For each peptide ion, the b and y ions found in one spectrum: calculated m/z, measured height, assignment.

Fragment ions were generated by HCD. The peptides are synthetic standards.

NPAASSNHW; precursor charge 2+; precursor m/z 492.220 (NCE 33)
205.097 ... 16 y1
212.103 ... 70 b2
283.140 ... 31 b3
315.635 ... 1 y5²⁺
342.156 ... 55 y2
351.154 ... 1 y6²⁺
354.177 ... 9 b4
390.175 ... 2 b8²⁺
435.199 ... 68 y8²⁺
441.209 ... 2 b5
456.199 ... 16 y3
528.241 ... 4 b6
543.231 ... 48 y4
630.263 ... 90 y5
642.284 ... 2 b7
701.300 ... 100 y6
772.337 ... 66 y7
779.343 ... 2 b8
869.390 ... 6 y8

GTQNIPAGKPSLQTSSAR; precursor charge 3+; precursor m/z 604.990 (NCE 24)
159.076 ... 1 b2
175.119 ... 1 y1
287.135 ... 1 b3
333.188 ... 1 y3
401.178 ... 4 b4
420.220 ... 1 y4
434.238 ... 1 b9²⁺
473.751 ... 1 y9²⁺
514.262 ... 12 b5
521.268 ... 1 y5
537.799 ... 1 y10²⁺
566.309 ... 2 y11²⁺
601.828 ... 2 y12²⁺
611.315 ... 1 b6
649.326 ... 1 y6
650.354 ... 100 y13²⁺
682.352 ... 1 b7
706.896 ... 5 y14²⁺
762.410 ... 1 y7
763.918 ... 6 y15²⁺
819.926 ... 1 b17²⁺
827.947 ... 2 y16²⁺
849.442 ... 1 y8
946.495 ... 9 y9
1051.553 ... 1 b11
1131.612 ... 1 y11
1299.702 ... 1 y13

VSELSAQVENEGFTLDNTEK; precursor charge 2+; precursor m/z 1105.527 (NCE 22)
147.113 ... 8 y1
187.108 ... 2 b2
276.155 ... 7 y2
316.150 ... 16 b3
377.203 ... 10 y3
429.234 ... 18 b4
491.246 ... 24 y4
516.266 ... 12 b5
587.304 ... 22 b6
606.273 ... 48 y5
715.362 ... 46 b7
719.357 ... 25 y6
812.378 ... 2 y14²⁺
814.430 ... 57 b8
820.405 ... 50 y7
847.897 ... 4 y15²⁺
891.413 ... 16 y16²⁺
943.473 ... 26 b9
947.955 ... 24 y17²⁺
967.473 ... 14 y8
1012.476 ... 17 y18²⁺
1024.495 ... 68 y9
1055.992 ... 5 y19²⁺
1057.516 ... 13 b10
1153.537 ... 26 y10
1186.559 ... 33 b11
1243.580 ... 7 b12
1267.580 ... 50 y11
1390.649 ... 20 b13
1396.623 ... 100 y12
1491.696 ... 8 b14
1495.691 ... 61 y13
1604.780 ... 11 b15
1623.750 ... 39 y14
1694.787 ... 23 y15
1719.807 ... 7 b16
1781.819 ... 26 y16
1833.850 ... 3 b17
1934.898 ... 1 b18

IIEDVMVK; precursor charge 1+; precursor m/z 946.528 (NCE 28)
147.113 ... 23 y1
227.175 ... 18 b2
377.222 ... 54 y3
471.245 ... 76 b4
476.290 ... 40 y4
570.313 ... 100 b5
701.354 ... 71 b6
720.360 ... 30 y6

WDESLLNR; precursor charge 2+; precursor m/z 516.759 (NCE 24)
175.119 ... 22 y1
289.162 ... 27 y2
302.114 ... 37 b2
402.246 ... 66 y3
515.330 ... 31 y4
602.362 ... 67 y5
731.405 ... 95 y6
846.432 ... 100 y7

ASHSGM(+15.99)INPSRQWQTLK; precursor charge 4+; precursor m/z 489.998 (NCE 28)
147.113 ... 4 y1
159.076 ... 1 b2
260.197 ... 3 y2
294.116 ... 6 b6²⁺
296.135 ... 2 b3
350.658 ... 1 b7²⁺
361.245 ... 2 y3
381.880 ... 11 y9³⁺
383.167 ... 1 b4
407.679 ... 3 b8²⁺
440.189 ... 3 b5
489.303 ... 1 y4
523.791 ... 3 y8²⁺
572.317 ... 100 y9²⁺
587.224 ... 29 b6
600.305 ... 1 y15³⁺
629.339 ... 19 y10²⁺
685.881 ... 4 y11²⁺
700.308 ... 9 b7
803.441 ... 1 y6
814.351 ... 2 b8

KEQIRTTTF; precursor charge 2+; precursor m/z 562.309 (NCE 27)
166.086 ... 13 y1
258.145 ... 8 b2
267.134 ... 19 y2
378.722 ... 1 b6²⁺
386.203 ... 6 b3
429.246 ... 11 b7²⁺
469.229 ... 2 y4
479.769 ... 53 b8²⁺
499.287 ... 5 b4
625.330 ... 22 y5
655.389 ... 7 b5
738.414 ... 21 y6
756.436 ... 3 b6
857.484 ... 7 b7
866.473 ... 76 y7
958.532 ... 6 b8
995.516 ... 100 y8

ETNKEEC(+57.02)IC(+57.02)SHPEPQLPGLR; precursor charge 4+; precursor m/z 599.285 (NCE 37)
175.119 ... 15 y1
221.642 ... 24 y4²⁺
231.098 ... 2 b2
288.203 ... 3 y2
345.224 ... 16 y3
366.164 ... 1 b6²⁺
390.740 ... 2 y7²⁺
442.277 ... 100 y4
473.235 ... 1 b4
555.273 ... 1 y14³⁺
555.361 ... 9 y5
572.317 ... 2 y10²⁺
615.833 ... 1 y11²⁺
683.420 ... 1 y6
695.848 ... 2 y12²⁺
731.321 ... 3 b6
752.390 ... 2 y13²⁺
780.473 ... 7 y7
807.830 ... 2 b13²⁺
856.356 ... 4 b14²⁺
891.351 ... 1 b7
920.385 ... 1 b15²⁺
1006.568 ... 9 y9

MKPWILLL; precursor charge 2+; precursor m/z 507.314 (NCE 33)
132.102 ... 100 y1
245.186 ... 81 y2
260.143 ... 21 b2
328.683 ... 7 b5²⁺
358.270 ... 3 y3
385.225 ... 4 b6²⁺
543.275 ... 6 b4
656.359 ... 51 b5
754.486 ... 5 y6
769.443 ... 72 b6
882.527 ... 22 b7

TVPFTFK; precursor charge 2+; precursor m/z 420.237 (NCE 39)
147.113 ... 91 y1
201.123 ... 53 b2
294.181 ... 100 y2
320.179 ... 26 y5²⁺
395.229 ... 97 y3
542.297 ... 71 y4
639.350 ... 65 y5